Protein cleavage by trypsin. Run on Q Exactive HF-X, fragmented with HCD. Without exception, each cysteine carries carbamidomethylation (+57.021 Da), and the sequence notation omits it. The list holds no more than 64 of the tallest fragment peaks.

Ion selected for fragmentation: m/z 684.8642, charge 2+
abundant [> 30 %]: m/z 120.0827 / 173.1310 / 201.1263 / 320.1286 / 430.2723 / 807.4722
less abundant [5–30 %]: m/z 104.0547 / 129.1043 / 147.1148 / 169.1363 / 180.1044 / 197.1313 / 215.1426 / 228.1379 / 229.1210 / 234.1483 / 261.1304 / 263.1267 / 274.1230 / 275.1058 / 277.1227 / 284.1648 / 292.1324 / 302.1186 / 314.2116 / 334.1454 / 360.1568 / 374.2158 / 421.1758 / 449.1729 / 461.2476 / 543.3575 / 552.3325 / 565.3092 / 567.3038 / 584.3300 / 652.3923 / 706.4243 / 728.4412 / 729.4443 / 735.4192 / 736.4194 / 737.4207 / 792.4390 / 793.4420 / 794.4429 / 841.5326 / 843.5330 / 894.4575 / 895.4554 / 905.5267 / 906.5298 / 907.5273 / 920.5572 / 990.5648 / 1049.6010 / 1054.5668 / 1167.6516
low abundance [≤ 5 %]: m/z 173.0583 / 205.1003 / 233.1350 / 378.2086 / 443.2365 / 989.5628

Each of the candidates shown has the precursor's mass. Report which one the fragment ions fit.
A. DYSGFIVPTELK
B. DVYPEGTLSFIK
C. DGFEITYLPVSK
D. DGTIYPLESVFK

C, i.e. DGFEITYLPVSK. The b and y ion matches total 1 for A, 1 for B, 11 for C and 2 for D.

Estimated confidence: 99%
Peak annotations: 120.0827 (imm. F); 129.1043 (y1-H2O); 147.1148 (y1); 169.1363 (PV-CO internal); 173.0583 (b2); 197.1313 (PV internal); 205.1003 (GF internal); 215.1426 (IT internal); 234.1483 (y2); 277.1227 (FE internal); 284.1648 (PVS internal); 292.1324 (a3); 302.1186 (b3-H2O); 320.1286 (b3); 334.1454 (GFE internal); 374.2158 (YLP internal); 378.2086 (ITY internal); 421.1758 (a4); 430.2723 (y4); 449.1729 (b4); 543.3575 (y5); 706.4243 (y6); 807.4722 (y7); 920.5572 (y8); 1049.6010 (y9)
Looks chimeric with: SILM(ox)LGGIGTM(ox)LK/2 at m/z 683.39, with 201.1263 (b2); 314.2116 (b3); 461.2476 (b4); 565.3092 (y5); 735.4192 (y7); 792.4390 (y8); 905.5267 (y9)